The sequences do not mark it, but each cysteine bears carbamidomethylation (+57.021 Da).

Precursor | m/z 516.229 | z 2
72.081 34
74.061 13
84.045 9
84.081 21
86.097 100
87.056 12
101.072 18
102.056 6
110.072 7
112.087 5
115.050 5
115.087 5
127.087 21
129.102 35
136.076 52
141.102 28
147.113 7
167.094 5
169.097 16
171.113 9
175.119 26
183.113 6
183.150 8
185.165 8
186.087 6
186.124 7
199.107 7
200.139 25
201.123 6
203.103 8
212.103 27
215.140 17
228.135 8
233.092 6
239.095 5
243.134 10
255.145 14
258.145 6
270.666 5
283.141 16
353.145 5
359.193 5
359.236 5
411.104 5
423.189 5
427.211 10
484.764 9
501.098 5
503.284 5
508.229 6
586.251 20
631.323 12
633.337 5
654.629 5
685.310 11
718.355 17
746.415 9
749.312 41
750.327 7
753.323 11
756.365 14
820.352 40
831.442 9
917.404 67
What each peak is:
84.045: imm. E-H2O
84.081: imm. K-NH3
87.056: a2
102.056: imm. E
115.050: b2
129.102: y1-H2O
136.076: imm. Y
147.113: y1
212.103: b3
255.145: a4
258.145: y2-H2O
283.141: b4
359.193: y3-CH4SO
423.189: y3
586.251: y4
749.312: y5
820.352: y6
917.404: y7
Interpretation: GGPAYYM[Oxidation]EK (confidence 0.99)
Calculated mass: 1030.4430 Da | Explained intensity: 41% | Bonds covered: 6 of 8

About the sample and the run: The biological source of the sample is Pseudomonas aeruginosa BWHPSA046. Recorded for this sample: strain: PAO1; material: total cell lysate; extract: streptavidin enrichment of desthiobiotin-clicked proteins. Protein cleavage by trypsin. Measured on Q Exactive Plus. The peak lists were processed by MaxQuant, which moves fragments of known charge to their 1+ m/z.